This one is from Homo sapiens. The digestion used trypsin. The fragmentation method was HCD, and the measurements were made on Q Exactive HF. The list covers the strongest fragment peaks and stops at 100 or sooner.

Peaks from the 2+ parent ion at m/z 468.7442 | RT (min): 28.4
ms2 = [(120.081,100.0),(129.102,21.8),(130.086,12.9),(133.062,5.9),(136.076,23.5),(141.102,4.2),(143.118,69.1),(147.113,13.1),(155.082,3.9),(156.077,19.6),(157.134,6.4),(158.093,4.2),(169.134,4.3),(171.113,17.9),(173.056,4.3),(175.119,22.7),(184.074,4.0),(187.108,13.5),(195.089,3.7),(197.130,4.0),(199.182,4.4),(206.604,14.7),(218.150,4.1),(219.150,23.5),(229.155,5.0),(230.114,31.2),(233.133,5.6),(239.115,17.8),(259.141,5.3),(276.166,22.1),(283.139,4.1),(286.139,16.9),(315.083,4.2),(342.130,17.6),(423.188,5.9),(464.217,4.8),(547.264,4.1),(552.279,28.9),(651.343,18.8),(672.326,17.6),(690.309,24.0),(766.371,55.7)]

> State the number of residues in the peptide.
The peptide is 8 residues long.

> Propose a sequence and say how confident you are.
AVDVFETR [high]

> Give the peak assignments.
- y1, 175.119
- y2, 276.166
- y4, 552.279
- y5, 651.343
- y6, 766.371
- b2, 171.113
- b3, 286.139
- y1-NH3, 158.093
- y2-NH3, 259.141
- a2, 143.118
- imm. F, 120.081